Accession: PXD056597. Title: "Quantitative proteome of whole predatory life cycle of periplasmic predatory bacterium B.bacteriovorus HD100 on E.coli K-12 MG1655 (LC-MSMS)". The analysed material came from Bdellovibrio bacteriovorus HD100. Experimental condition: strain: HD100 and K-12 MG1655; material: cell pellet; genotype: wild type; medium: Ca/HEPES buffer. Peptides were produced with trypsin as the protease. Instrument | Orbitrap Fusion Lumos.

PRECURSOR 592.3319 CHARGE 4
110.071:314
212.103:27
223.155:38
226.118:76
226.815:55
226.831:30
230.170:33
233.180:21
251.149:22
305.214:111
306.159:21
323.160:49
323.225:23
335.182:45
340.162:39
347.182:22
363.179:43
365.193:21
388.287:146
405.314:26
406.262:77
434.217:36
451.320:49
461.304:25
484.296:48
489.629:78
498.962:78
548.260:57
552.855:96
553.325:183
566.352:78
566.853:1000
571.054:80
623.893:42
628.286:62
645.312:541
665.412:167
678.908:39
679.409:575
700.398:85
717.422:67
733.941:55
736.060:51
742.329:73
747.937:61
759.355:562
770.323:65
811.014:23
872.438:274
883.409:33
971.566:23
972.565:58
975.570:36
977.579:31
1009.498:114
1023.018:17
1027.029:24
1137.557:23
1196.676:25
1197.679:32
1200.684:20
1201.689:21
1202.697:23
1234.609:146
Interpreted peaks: 306.159 y(2), 434.217 y(3), 548.260 y(4), 645.312 y(5), 323.160 y(5)++, 759.355 y(6), 872.438 y(7), 1009.498 y(8), 1137.557 y(9), 1234.609 y(10), 406.262 b(1), 553.325 b(2), 700.398 b(3), 566.853 b(4)++, 679.409 b(6)++, 747.937 b(7)++, 498.962 b(7)+++, 628.286 y(5)-NH3, 742.329 y(6)-NH3, 212.103 int(NP), 223.155 int(HI-CO), 226.118 int(PQ), 251.149 int(HI), 340.162 int(PNQ), 363.179 int(PQH), 365.193 int(HIN), 110.071 imm. H, 305.214 cleaved tag
Match: (+304.21)-TFFK(+304.21)PQHINPNQMR (high, 99%)
Modified residues: a TMTpro tag on the N-terminus and a TMTpro tag on K4
Molecular formula: C95[13C]14H170N26[15N]4O26S
Calculated monoisotopic mass: 2365.2974 Da
Error: +0.4 ppm
Matched intensity: 73%
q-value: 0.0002
Protein match: Homogentisate 1,2-dioxygenase (hmgA, Q6MIH3)